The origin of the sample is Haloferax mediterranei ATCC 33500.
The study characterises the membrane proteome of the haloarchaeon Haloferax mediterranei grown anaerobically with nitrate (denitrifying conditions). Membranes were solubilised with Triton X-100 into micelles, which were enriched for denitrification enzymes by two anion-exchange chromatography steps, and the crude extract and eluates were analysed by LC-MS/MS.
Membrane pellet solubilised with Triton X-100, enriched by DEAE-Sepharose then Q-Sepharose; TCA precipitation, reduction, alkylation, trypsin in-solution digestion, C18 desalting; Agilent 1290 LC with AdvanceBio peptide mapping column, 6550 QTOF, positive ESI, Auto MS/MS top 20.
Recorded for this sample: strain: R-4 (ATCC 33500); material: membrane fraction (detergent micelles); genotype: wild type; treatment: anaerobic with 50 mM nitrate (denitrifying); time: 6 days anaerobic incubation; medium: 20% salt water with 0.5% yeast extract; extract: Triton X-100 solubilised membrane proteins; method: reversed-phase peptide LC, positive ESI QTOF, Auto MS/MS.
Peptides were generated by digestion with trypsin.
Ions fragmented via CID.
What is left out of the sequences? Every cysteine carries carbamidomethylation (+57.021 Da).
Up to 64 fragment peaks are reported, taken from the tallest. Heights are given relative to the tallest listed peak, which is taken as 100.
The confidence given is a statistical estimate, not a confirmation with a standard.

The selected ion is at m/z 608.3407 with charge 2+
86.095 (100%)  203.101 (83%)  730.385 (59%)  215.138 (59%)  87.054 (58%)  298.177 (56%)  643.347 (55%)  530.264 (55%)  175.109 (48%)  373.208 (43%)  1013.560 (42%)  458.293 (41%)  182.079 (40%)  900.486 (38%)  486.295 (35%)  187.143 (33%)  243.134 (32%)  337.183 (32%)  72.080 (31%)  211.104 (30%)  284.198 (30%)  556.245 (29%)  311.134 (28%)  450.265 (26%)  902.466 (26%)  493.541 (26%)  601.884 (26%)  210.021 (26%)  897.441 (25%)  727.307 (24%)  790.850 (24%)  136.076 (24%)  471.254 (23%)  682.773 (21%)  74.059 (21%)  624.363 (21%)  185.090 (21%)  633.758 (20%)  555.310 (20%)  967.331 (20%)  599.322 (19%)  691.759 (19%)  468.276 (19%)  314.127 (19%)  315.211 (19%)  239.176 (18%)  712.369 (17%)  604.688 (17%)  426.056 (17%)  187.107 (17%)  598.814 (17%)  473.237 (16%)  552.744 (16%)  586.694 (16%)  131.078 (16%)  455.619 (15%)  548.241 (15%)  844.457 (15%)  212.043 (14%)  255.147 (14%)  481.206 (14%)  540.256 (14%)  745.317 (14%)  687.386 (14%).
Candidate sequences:
1. TTLGLSIGSNPR: confident, 99%
Modifications: none | Molecular formula: C51H90N16O18 | Mass error: +4.1 ppm | Explained intensity: 53% | Backbone bonds with an ion: 7 of 11 | Organism: Haloferax mediterranei | Observed mass: 1214.667 Da | Residues the ladder does not order: S9-R12
Assigned peaks:
86.095 (100%) [L/I immonium]  203.101 (83%) [b2]  730.385 (59%) [y7]  215.138 (59%) [internal TL]  87.054 (58%) [N immonium]  298.177 (56%) [b3-H2O]  643.347 (55%) [y6]  530.264 (55%) [y5]  175.109 (48%) [a2]  373.208 (43%) [b4]  1013.560 (42%) [y10]  458.293 (41%) [a5]  182.079 (40%) [unknown]  900.486 (38%) [y9]  486.295 (35%) [b5]  187.143 (33%) [internal TL-CO]  243.134 (32%) [unknown]  337.183 (32%) [unknown]  72.080 (31%) [unknown]  211.104 (30%) [unknown]  284.198 (30%) [internal LGL]  556.245 (29%) [unknown]  311.134 (28%) [unknown]  450.265 (26%) [unknown]  902.466 (26%) [unknown]  493.541 (26%) [unknown]  601.884 (26%) [unknown]  210.021 (26%) [unknown]  897.441 (25%) [unknown]  727.307 (24%) [unknown]  790.850 (24%) [unknown]  136.076 (24%) [unknown]  471.254 (23%) [unknown]  682.773 (21%) [unknown]  74.059 (21%) [a1]  624.363 (21%) [unknown]  185.090 (21%) [b2-H2O]  633.758 (20%) [unknown]  555.310 (20%) [b6-H2O]  967.331 (20%) [unknown]  599.322 (19%) [p-H2O^2+]  691.759 (19%) [unknown]  468.276 (19%) [b5-H2O]  314.127 (19%) [unknown]  315.211 (19%) [unknown]  239.176 (18%) [unknown]  712.369 (17%) [y7-H2O]  604.688 (17%) [unknown]  426.056 (17%) [unknown]  187.107 (17%) [unknown]  598.814 (17%) [unknown]  473.237 (16%) [y4]  552.744 (16%) [unknown]  586.694 (16%) [unknown]  131.078 (16%) [unknown]  455.619 (15%) [unknown]  548.241 (15%) [unknown]  844.457 (15%) [unknown]  212.043 (14%) [unknown]  255.147 (14%) [y2-NH3]  481.206 (14%) [unknown]  540.256 (14%) [unknown]  745.317 (14%) [unknown]  687.386 (14%) [unknown].